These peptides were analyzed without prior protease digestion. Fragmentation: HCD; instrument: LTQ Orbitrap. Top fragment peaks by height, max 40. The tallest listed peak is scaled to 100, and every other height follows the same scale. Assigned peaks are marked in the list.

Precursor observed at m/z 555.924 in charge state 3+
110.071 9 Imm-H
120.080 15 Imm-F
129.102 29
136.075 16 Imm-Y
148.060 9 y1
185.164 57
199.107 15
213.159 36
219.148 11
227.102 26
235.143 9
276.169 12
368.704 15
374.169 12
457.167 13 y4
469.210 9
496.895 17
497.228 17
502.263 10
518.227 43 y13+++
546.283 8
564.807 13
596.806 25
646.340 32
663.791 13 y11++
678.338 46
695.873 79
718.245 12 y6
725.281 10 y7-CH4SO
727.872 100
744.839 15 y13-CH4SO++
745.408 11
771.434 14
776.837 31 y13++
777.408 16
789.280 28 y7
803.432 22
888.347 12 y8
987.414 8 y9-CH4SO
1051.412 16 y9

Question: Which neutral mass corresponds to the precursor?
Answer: Take the m/z, subtract 1.00728, multiply what remains by 3, and you get 1664.750 Da.

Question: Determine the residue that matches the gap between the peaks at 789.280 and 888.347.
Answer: The gap amounts to 99.067; the matching residue is valine (V) at residue mass 99.068.

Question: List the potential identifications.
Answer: IPEFKYVANM[Oxidation]HGDE (almost certain)